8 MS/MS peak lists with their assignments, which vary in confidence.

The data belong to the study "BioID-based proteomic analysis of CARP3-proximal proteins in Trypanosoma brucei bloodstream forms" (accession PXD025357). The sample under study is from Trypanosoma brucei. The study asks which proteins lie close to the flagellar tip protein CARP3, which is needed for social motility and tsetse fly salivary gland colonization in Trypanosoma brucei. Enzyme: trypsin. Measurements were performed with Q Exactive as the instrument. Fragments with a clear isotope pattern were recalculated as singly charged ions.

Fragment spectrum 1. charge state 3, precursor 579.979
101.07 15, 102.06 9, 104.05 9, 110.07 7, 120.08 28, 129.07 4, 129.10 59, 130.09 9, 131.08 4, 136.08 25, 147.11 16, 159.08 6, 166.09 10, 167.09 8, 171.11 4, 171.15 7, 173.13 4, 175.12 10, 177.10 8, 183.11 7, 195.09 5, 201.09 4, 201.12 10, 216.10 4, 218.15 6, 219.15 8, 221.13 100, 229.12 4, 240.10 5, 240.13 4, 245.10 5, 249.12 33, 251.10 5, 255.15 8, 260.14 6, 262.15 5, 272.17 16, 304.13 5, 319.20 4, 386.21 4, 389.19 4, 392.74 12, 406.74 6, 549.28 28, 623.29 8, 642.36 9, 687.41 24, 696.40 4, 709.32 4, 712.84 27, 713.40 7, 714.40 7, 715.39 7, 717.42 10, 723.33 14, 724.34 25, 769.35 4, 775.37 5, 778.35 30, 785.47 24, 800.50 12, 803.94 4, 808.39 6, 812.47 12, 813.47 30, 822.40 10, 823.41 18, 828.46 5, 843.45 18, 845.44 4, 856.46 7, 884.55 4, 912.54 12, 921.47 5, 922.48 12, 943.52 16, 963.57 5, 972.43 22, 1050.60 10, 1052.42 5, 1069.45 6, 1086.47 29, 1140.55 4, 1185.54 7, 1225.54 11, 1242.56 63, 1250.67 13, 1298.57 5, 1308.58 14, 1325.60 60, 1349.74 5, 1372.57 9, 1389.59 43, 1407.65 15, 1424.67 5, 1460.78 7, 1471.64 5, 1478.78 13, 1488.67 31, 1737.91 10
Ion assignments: 147.11 y1 | 218.15 y2 | 687.41 y6 | 800.50 y7 | 963.57 y8 | 1050.60 y9 | 1250.67 y11 | 1349.74 y12 | 1478.78 y13 | 803.94 y14^2 | 260.14 b2 | 389.19 b3 | 775.37 b7 | 129.10 y1-H2O | 130.09 y1-NH3 | 201.12 y2-NH3 | 1460.78 y13-H2O | 1737.91 precursor | 101.07 imm Q | 102.06 imm E | 104.05 imm M | 136.08 imm Y
Leading candidate: MKEVAESYLGK[Carbamidomethyl]QVAK
Est. probability: 35%
Other possibilities: -

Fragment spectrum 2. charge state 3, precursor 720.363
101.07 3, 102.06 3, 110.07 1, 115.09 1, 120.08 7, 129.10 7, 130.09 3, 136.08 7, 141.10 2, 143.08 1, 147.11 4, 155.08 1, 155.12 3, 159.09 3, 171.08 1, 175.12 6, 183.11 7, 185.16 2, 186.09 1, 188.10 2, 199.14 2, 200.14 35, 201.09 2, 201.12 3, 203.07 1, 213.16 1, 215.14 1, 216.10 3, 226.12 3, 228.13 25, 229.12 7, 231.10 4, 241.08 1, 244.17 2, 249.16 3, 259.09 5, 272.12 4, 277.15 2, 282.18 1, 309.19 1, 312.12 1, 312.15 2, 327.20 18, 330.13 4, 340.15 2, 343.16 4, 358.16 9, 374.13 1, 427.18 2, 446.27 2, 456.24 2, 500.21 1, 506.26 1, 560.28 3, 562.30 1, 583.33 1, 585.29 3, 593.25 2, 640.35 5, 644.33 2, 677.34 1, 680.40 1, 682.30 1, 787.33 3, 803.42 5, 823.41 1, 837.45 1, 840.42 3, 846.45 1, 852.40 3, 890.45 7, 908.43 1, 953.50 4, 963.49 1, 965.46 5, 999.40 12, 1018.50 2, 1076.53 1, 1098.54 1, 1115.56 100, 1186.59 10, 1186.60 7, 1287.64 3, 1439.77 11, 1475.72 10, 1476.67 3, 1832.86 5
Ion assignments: 175.12 y1 | 446.27 y4 | 583.33 y5 | 640.35 y6 | 803.42 y7 | 890.45 y8 | 1018.50 y9 | 1115.56 y10 | 1186.59 y11 | 1287.64 y12 | 644.33 y12^2 | 1475.72 y14 | 1832.86 y17 | 228.13 b2 | 327.20 b3 | 456.24 b4 | 585.29 b5 | 1098.54 y10-NH3 | 908.43 y17-NH3^2 | 309.19 b3-H2O | 200.14 a2 | 185.16 internal-LV-CO | 188.10 internal-QS-CO | 201.12 internal-VE-CO | 213.16 internal-LV | 215.14 internal-TL | 216.10 internal-QS | 226.12 internal-PQ | 229.12 internal-VE | 231.10 internal-EE-CO | 241.08 internal-EE-H2O | 259.09 internal-EE | 340.15 internal-VEE-H2O | 358.16 internal-VEE | 101.07 imm Q | 102.06 imm E | 110.07 imm H | 136.08 imm Y
Leading candidate: NLVEEVSTTAPQSYGHGTLR
Est. probability: 75%
Other possibilities: -

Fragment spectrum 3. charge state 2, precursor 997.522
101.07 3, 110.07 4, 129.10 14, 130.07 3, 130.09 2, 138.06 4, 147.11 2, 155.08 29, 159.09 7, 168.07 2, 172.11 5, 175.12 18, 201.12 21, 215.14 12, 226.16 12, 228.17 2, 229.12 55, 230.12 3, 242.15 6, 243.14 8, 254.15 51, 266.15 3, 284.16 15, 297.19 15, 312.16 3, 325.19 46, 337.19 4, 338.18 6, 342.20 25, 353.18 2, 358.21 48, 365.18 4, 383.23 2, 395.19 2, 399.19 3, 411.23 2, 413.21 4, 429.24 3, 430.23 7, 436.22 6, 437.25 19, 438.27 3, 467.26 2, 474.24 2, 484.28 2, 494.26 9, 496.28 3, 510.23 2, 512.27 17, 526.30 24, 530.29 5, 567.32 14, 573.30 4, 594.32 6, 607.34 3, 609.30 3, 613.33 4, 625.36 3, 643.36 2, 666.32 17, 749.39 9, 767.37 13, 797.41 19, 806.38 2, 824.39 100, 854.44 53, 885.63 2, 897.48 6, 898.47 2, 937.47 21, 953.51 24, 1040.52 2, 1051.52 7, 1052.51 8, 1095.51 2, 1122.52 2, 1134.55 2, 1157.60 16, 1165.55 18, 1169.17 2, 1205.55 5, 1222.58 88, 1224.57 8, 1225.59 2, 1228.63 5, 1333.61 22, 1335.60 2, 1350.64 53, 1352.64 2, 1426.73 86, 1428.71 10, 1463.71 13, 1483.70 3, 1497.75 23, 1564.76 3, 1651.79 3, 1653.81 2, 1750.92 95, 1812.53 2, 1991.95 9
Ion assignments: 147.11 y1 | 358.21 y4 | 429.24 y5 | 526.30 y6 | 613.33 y7 | 797.41 y9 | 854.44 y10 | 953.51 y11 | 1157.60 y13 | 1228.63 y14 | 1426.73 y16 | 1497.75 y17 | 749.39 y17^2 | 1750.92 y20 | 243.14 b2 | 496.28 b5 | 567.32 b6 | 129.10 y1-H2O | 130.09 y1-NH3 | 215.14 a2 | 254.15 internal-PGV | 266.15 internal-PAP | 325.19 internal-PGVA | 353.18 internal-SPAP | 474.24 internal-PTAGF | 573.30 internal-PTAGFV
Leading candidate: LEPGVAPTAGFVGPSSPAPGGK at M+1
Est. probability: 99%
Other possibilities: -

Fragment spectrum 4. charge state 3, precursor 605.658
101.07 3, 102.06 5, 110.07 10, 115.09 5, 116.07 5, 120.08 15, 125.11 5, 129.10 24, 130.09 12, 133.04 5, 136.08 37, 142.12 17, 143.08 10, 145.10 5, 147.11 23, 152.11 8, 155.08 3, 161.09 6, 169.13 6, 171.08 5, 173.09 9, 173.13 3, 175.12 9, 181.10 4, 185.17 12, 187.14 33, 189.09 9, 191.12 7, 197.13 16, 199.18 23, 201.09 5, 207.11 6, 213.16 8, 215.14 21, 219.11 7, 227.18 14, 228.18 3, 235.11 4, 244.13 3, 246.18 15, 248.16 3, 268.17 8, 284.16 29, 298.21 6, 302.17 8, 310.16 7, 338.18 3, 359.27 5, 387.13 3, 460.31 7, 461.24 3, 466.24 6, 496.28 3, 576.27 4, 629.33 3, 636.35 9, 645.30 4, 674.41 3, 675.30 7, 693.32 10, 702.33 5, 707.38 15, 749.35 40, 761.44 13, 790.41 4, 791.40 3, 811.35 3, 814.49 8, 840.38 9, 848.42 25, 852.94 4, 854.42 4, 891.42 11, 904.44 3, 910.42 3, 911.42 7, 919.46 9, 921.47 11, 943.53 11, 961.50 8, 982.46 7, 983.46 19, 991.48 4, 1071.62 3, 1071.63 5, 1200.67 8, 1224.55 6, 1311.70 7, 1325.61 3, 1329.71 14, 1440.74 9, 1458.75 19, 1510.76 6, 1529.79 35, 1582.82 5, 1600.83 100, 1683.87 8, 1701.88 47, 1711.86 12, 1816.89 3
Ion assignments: 147.11 y1 | 246.18 y2 | 359.27 y3 | 460.31 y4 | 814.49 y5 | 943.53 y6 | 1071.62 y7 | 1200.67 y8 | 1329.71 y9 | 1458.75 y10 | 1529.79 y11 | 1600.83 y12 | 1701.88 y13 | 215.14 b2 | 129.10 y1-H2O | 130.09 y1-NH3 | 1311.70 y9-H2O | 1440.74 y10-H2O | 1582.82 y12-H2O | 1683.87 y13-H2O | 197.13 b2-H2O | 268.17 b3-H2O | 854.42 b8-H2O | 983.46 b9-H2O | 187.14 a2 | 115.09 internal-AA-CO | 143.08 internal-AA | 145.10 internal-TA-CO | 155.08 internal-TA-H2O | 173.09 internal-TA | 185.17 internal-IV-CO | 201.09 internal-AE | 213.16 internal-IV | 244.13 internal-TAA | 102.06 imm E
Leading candidate: LTAAEEEKEK[Biotin]TIVK
Est. probability: 90%
Other possibilities: -

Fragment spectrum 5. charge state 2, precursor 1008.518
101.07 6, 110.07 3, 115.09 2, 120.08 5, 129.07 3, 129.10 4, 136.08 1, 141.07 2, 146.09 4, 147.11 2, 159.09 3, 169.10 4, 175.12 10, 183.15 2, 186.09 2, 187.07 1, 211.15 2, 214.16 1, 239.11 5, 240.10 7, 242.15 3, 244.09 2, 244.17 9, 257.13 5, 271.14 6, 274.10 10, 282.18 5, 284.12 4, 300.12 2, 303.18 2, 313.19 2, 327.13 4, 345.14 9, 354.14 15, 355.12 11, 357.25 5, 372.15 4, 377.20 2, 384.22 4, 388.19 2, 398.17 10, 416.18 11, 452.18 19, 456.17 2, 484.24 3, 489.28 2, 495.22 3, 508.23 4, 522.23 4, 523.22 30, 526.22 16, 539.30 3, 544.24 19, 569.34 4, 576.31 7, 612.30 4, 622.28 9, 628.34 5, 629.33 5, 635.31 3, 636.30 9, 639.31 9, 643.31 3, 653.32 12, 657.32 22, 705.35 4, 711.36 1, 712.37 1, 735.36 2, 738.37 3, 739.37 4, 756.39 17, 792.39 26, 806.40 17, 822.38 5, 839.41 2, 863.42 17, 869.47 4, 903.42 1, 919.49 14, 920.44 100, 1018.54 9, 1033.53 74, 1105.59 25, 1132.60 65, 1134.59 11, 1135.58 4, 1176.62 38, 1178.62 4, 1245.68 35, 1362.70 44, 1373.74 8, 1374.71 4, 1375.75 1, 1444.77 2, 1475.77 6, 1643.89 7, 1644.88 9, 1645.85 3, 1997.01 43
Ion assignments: 175.12 y1 | 489.28 y4 | 576.31 y5 | 705.35 y6 | 806.40 y7 | 919.49 y8 | 1018.54 y9 | 1105.59 y10 | 1176.62 y11 | 1362.70 y12 | 1475.77 y13 | 1643.89 y15 | 257.13 b2 | 372.15 b3 | 653.32 b6 | 839.41 b7 | 239.11 b2-H2O | 240.10 b2-NH3 | 354.14 b3-H2O | 355.12 b3-NH3 | 452.18 b4-NH3 | 522.23 b5-H2O | 523.22 b5-NH3 | 635.31 b6-H2O | 636.30 b6-NH3 | 822.38 b7-NH3 | 101.07 a1 | 282.18 internal-PAL | 284.12 internal-DPA | 539.30 internal-PALWA | 159.09 imm W
Leading candidate: QQDPALWASVLTESSINR at M+1
Est. probability: 99%
Other possibilities: -

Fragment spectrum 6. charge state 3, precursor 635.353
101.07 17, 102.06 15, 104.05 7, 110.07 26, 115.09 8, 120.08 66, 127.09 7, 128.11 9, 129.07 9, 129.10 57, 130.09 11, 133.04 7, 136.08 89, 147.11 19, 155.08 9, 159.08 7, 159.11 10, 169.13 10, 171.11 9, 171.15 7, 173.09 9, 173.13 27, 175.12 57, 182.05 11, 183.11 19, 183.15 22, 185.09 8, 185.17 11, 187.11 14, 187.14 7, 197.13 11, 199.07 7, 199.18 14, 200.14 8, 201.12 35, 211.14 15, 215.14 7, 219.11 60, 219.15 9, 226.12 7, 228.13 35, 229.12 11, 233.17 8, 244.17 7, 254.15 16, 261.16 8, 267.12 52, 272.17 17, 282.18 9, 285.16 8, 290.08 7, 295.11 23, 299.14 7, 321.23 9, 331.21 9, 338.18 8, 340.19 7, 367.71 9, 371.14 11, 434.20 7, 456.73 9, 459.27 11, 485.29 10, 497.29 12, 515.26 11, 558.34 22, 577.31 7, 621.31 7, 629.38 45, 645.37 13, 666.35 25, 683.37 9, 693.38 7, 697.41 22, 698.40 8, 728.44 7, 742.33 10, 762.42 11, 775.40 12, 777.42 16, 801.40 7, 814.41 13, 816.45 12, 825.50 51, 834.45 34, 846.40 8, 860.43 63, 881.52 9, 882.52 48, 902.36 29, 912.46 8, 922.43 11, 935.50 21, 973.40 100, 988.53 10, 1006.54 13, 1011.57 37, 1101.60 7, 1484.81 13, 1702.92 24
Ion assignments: 175.12 y1 | 331.21 y3 | 459.27 y4 | 558.34 y5 | 629.38 y6 | 728.44 y7 | 825.50 y8 | 882.52 y9 | 1011.57 y10 | 683.37 b6 | 185.09 b3-NH3^2 | 666.35 b6-NH3 | 762.42 b7-H2O | 101.07 a1 | 102.06 imm E
Leading candidate: QEKPSIPIEGPVAVQGVR
Est. probability: 90%
Other possibilities: -

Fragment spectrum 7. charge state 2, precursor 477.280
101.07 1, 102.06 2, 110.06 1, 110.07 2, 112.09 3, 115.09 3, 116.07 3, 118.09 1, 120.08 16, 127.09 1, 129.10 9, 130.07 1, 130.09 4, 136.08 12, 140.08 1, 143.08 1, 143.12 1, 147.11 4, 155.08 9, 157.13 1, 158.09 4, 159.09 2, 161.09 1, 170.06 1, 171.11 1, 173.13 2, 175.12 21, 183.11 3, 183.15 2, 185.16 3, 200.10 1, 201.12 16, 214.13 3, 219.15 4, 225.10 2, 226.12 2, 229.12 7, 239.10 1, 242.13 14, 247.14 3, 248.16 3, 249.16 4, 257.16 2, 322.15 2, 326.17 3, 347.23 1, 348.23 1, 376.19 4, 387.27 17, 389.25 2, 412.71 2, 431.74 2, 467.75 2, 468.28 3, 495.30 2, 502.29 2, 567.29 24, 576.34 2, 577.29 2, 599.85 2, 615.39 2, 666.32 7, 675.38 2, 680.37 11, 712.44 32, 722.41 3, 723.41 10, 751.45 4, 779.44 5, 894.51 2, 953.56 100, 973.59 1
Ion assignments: 175.12 y1 | 387.27 y3 | 712.44 y6 | 242.13 b2 | 567.29 b5 | 680.37 b6 | 779.44 b7 | 158.09 y1-NH3 | 257.16 y2-NH3 | 225.10 b2-NH3 | 322.15 b3-NH3 | 214.13 a2 | 468.28 precursor-H2O^2 | 953.56 precursor | 326.17 internal-PLD | 112.09 imm R-NH3
Leading candidate: [Formyl]-GRPLDLVR
Est. probability: 75%
Other possibilities: -

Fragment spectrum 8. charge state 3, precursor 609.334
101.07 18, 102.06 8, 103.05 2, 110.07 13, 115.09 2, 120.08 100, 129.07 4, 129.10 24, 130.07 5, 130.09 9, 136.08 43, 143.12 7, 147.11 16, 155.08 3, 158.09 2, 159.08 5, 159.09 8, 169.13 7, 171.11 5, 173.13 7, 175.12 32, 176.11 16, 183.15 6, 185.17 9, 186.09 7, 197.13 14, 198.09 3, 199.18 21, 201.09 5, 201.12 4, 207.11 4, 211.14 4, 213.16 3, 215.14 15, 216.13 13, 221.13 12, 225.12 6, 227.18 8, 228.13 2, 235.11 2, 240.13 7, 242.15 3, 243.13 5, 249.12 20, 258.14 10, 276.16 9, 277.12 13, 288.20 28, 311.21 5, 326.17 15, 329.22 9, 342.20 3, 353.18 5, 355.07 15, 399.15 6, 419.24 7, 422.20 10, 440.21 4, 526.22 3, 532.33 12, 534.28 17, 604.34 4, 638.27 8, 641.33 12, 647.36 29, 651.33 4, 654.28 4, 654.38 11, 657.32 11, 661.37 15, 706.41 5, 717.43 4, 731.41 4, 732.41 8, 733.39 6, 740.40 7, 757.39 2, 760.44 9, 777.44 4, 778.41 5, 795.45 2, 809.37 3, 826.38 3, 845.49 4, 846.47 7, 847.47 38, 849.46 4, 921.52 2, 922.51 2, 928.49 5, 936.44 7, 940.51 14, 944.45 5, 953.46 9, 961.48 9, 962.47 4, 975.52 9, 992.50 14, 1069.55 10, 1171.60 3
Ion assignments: 175.12 y1 | 288.20 y2 | 419.24 y3 | 532.33 y4 | 661.37 y5 | 732.41 y6 | 961.48 y8 | 216.13 b2 | 329.22 b3 | 654.38 b6 | 158.09 y1-NH3 | 944.45 y8-NH3 | 311.21 b3-H2O | 102.06 imm E
Leading candidate: SKIPLDPLDNAELMLR at M+1
Est. probability: 99%
Other possibilities: -